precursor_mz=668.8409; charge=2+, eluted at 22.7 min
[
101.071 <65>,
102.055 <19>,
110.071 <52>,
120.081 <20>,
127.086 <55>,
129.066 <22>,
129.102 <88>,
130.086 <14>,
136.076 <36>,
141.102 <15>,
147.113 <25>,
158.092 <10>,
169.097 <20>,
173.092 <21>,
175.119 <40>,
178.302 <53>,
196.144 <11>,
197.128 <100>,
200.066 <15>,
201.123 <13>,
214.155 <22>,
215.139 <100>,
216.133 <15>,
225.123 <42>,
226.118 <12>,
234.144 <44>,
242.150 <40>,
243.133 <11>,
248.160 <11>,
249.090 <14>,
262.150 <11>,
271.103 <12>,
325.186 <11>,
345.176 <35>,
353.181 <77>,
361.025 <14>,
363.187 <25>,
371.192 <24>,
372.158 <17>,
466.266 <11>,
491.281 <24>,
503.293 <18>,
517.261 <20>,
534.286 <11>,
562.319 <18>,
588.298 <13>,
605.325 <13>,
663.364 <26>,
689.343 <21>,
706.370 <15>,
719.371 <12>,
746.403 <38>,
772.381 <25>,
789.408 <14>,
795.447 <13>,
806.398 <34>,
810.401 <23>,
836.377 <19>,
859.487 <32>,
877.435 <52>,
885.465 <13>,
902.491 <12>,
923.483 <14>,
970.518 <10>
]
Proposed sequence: ELQIM[Oxidation]TAK[Carbamyl]ESK [90%]
Mods: oxidation on M5 and carbamylation on K8
Molecular formula: C55H97N15O21S
Share of listed intensity explained: 42%
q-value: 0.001
Protein: Large ribosomal subunit protein uL29 (O3P69_015337, A0AAW0T3U7)
Protein positions: 103-113
Measured neutral mass: 1335.667 Da
Ions assigned:
101.071  immonium Q
102.055  a1
129.102  y1-18
130.086  y1-17
147.113  y1
215.139  a2
216.133  y2-18
225.123  b2-18
234.144  y2
243.133  b2
345.176  y3-18
353.181  b3-18
363.187  y3
371.192  b3
466.266  b4-18
517.261  y4-17
534.286  y4
588.298  y5-17
605.325  y5
689.343  y6-17
706.370  y6
789.408  y7-64
836.377  y7-17
902.491  y8-64

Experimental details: The origin of the sample is Scylla paramamosain. The enzyme used for digestion was trypsin. The peptide ions were fragmented by HCD; the mass spectrometer was Orbitrap Fusion Lumos.